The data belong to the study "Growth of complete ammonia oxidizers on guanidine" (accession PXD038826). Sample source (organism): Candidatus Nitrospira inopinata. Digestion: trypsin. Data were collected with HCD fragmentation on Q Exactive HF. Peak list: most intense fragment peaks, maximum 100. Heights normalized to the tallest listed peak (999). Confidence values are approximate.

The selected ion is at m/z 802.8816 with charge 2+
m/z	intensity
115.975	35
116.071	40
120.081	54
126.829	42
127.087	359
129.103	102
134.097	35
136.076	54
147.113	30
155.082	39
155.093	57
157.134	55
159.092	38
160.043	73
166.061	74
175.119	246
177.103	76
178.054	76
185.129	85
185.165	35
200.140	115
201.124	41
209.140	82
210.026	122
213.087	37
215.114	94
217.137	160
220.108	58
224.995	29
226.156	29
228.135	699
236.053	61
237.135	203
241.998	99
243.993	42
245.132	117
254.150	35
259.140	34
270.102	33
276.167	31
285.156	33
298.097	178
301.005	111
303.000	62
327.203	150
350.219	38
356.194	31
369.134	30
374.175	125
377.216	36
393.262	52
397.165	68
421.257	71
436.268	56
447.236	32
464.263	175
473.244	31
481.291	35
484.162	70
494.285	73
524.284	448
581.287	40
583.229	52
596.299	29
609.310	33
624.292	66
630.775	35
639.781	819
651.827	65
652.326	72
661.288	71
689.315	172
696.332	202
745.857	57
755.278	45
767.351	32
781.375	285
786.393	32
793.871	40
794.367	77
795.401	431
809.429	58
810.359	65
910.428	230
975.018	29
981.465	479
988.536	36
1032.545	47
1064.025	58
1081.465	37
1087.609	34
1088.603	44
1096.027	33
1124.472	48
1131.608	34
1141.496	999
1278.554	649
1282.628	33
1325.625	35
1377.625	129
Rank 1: [Carbamyl]-AIVHC[Carbamidomethyl]ADVGDFTTR - 85%
Modifications: carbamylation on the N-terminus and carbamidomethylation on C5
Chemical formula: C67H105N21O23S
Calculated mass: 1603.7413 Da
Share of listed intensity explained: 64%
Cleavages seen: 12 of 13
Protein: Bacterioferritin (bfrA, A0A0S4KWQ3)
Observed mass: 1603.749 Da
Stretches of unproven order: G9-D10
Peak identities:
imm. F 120.081
y1 175.119
a2 200.140
internal VH-CO 209.140
b2 228.135
internal VH 237.135
y2-NH3 259.140
internal HC[Carbamidomethyl]-CO 270.102
y2 276.167
internal HC[Carbamidomethyl] 298.097
b3 327.203
internal IVH 350.219
internal HC[Carbamidomethyl]A 369.134
y3 377.216
internal VHC[Carbamidomethyl] 397.165
a4 436.268
b4 464.263
internal HC[Carbamidomethyl]AD 484.162
y4 524.284
a5 596.299
b5 624.292
y11-H2O^2+ 630.775
y11^2+ 639.781
y12^2+ 689.315
y6 696.332
y13^2+ 745.857
precursor-H2O^2+ 793.871
precursor-NH3^2+ 794.367
y7 795.401
b7 810.359
y8 910.428
y9 981.465
b10 1081.465
y10-NH3 1124.472
y10 1141.496
y11 1278.554
y12 1377.625